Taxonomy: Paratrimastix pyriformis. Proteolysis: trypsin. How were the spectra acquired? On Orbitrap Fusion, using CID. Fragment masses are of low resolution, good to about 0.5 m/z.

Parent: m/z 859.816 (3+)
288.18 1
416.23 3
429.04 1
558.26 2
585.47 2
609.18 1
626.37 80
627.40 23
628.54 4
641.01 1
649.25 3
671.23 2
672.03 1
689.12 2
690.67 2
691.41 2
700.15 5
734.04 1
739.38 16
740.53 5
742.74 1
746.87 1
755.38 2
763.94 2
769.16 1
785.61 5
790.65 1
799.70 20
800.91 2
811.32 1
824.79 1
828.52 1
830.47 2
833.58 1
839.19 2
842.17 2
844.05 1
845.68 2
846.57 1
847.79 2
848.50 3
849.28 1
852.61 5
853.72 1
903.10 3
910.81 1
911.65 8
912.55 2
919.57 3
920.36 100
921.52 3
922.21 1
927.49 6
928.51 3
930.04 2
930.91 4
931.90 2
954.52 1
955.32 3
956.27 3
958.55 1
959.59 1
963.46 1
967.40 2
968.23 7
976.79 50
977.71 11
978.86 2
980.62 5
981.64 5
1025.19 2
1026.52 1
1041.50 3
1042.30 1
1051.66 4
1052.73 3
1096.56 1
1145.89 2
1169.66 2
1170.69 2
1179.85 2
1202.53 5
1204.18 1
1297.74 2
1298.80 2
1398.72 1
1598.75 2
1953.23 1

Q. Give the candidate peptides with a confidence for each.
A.
#1 [TMT6plex]-QAELNAANQQTQAQLLPLQLR (99%)

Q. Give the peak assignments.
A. y3 at 416.23; b3 at 558.26; y5 at 626.37; y5 isotope at 627.40; b10^2 at 649.25; y6 at 739.38; y6 isotope at 740.53; b5 at 785.61; b13^2 at 799.70; b15^2 at 920.36; b7 at 927.49; b7 isotope at 928.51; b16^2 at 976.79; y8 at 980.62; b17^2 at 1025.19; b8 at 1041.50; b8 isotope at 1042.30; y9 at 1051.66; y9 isotope at 1052.73; b19^2 at 1145.89; b9 at 1169.66; b9 isotope at 1170.69; b11 at 1398.72

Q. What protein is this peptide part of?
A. PH domain-containing protein (PAPYR_1382, A0ABQ8UVQ2), residues 309 to 329.